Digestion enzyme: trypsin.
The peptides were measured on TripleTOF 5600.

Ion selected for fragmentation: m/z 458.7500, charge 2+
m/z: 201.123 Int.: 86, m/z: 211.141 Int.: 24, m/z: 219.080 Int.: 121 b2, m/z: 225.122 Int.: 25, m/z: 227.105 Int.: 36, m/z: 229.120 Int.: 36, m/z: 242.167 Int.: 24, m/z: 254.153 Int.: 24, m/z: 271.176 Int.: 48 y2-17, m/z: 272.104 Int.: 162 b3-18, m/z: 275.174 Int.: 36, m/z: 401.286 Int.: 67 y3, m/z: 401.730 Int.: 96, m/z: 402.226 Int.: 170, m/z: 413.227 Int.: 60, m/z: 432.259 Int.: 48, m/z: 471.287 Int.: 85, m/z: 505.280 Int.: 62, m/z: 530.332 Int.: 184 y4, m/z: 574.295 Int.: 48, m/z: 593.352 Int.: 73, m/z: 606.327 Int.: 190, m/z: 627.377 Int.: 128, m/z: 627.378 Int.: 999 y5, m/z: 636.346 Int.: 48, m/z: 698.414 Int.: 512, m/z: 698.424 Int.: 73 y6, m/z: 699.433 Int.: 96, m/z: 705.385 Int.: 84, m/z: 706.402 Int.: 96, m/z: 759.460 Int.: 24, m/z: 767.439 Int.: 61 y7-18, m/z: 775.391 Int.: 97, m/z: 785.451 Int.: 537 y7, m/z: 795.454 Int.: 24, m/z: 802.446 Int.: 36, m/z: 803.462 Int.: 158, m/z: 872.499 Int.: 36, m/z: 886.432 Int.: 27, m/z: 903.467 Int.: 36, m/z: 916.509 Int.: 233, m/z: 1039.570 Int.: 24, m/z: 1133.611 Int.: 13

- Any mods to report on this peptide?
  None to report.

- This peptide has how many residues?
  Length: 8 residues.

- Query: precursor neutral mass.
  Evaluating 2 × (m/z − 1.00728) gives 915.485 Da.

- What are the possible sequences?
  * MSAPEILR	0.99

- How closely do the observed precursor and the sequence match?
  The error is +0.7 ppm, given a calculated m/z of 458.7497.